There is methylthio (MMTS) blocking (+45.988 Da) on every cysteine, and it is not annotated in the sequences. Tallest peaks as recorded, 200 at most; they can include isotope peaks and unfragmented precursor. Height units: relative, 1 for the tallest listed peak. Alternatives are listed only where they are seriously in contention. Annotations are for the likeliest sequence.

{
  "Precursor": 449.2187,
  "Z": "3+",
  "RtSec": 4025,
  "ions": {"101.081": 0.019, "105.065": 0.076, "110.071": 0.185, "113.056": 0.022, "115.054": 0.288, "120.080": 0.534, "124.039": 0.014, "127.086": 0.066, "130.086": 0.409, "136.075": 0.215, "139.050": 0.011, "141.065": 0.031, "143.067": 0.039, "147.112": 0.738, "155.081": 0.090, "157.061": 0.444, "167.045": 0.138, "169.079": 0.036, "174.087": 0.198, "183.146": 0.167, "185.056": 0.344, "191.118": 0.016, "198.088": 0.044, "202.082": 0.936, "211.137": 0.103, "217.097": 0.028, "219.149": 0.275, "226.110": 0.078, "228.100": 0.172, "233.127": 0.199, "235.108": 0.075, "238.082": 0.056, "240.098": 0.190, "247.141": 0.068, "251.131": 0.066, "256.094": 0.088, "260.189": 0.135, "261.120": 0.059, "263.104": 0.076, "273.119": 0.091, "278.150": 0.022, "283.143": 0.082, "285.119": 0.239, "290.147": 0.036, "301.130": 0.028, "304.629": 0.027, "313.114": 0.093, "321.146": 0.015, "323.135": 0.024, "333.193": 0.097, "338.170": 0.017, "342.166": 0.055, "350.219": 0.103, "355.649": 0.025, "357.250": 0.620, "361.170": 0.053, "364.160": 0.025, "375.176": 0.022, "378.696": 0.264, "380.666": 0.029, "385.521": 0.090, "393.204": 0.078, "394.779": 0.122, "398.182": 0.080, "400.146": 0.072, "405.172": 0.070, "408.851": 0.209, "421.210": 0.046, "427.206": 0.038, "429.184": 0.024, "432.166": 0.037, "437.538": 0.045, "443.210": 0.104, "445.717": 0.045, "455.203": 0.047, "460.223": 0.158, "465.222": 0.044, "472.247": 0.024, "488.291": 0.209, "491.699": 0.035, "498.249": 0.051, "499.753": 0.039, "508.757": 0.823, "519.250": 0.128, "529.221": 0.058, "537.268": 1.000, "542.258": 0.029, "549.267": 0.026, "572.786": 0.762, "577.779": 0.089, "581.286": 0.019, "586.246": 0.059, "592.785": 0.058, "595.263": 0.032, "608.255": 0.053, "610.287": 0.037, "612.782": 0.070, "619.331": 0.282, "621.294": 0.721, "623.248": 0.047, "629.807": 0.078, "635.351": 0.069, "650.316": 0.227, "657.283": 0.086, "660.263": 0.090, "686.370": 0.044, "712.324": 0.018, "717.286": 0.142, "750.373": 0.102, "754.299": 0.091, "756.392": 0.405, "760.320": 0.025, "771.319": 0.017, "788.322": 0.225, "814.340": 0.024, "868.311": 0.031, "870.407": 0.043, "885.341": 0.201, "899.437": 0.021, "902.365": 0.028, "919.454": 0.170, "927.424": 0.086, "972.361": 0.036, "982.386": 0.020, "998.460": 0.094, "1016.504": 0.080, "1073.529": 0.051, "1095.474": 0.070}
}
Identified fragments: 147.11 y1; 357.25 y3; 488.29 y4; 619.33 y5; 756.39 y6; 378.70 y6²⁺; 919.45 y7; 1016.50 y8; 508.76 y8²⁺; 1073.53 y9; 537.27 y9²⁺; 572.79 y10²⁺; 629.81 y11²⁺; 202.08 b2; 273.12 b3; 364.16 b7²⁺; 130.09 y1-NH3; 621.29 y11-NH3²⁺; 185.06 b2-NH3; 256.09 b3-NH3; 313.11 b4-NH3; 355.65 b7-NH3²⁺; 972.36 b9-NH3; 174.09 a2; 443.21 prec-H2O³⁺; 127.09 internal GP-CO; 155.08 internal GP; 301.13 internal YH; 398.18 internal PYH; 400.15 internal HMM; 455.20 internal GPYH; 529.22 internal PYHM; 660.26 internal PYHMM; 110.07 imm(H); 136.08 imm(Y)
First choice: SNAGPYHMMPIK
Probability: 0.99
Other contenders: none found
PTMs: none
Formula: C59H92N16O16S2
Mass error: +1.8 ppm
Explained intensity: 55%
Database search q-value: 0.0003
Neutral mass: 1344.634 Da
Residues the ladder does not order: P10-I11

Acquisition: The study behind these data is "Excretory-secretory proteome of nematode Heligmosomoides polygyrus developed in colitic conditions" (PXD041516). The specimen is from Heligmosomoides polygyrus bakeri. Experimental condition: material: excretory-secretory products; time: L4 stage (6 days post infection). The protease used was trypsin. MS used: LTQ Orbitrap Elite.